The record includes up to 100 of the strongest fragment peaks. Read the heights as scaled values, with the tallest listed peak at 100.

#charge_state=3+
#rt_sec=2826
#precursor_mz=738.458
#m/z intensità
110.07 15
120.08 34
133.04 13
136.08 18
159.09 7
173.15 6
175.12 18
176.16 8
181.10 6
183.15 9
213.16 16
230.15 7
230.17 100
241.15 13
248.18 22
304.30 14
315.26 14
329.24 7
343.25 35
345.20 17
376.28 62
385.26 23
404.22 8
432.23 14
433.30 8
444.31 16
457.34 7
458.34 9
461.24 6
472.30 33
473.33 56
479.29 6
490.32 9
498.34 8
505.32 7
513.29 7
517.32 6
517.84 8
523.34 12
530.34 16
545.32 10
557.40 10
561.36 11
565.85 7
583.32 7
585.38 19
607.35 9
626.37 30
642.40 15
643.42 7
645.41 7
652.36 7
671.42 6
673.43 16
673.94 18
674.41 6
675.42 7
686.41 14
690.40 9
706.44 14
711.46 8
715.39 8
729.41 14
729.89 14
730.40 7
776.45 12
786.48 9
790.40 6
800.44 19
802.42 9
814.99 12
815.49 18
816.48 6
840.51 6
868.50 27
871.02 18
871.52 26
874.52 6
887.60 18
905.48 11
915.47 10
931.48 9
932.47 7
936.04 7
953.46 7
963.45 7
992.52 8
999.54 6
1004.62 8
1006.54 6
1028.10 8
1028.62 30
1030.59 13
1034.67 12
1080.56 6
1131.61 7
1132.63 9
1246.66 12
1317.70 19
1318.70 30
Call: (+229.16)-IEIGPEPTLFGK(+229.16)PK(+229.16)
How sure: very high
Could also be: none
Theoretical neutral mass: 2212.3440 Da
Explained intensity: 40%
Cleavages seen: 9 of 13
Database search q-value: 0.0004
Identified fragments:
120.08	imm F
230.17	cleaved tag
315.26	a1
343.25	b1
376.28	y1
444.31	y4²⁺
472.30	b2
473.33	y2
517.84	y5²⁺
585.38	b3
642.40	b4
673.43	y8²⁺
673.94	y8²⁺ iso1
786.48	y10²⁺
814.99	y11²⁺
815.49	y11²⁺ iso1
868.50	b6
871.02	b12²⁺
871.52	y12²⁺
887.60	y4
1034.67	y5

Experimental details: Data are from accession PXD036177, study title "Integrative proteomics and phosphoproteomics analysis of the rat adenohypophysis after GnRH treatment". Organism: Rattus norvegicus. Sample details: material: adenohypophysis; multiplexed conditions: negative control and GnRH (gonadorelin) treated. The protease here was trypsin. Spectra from Q Exactive HF, fragmentation method HCD.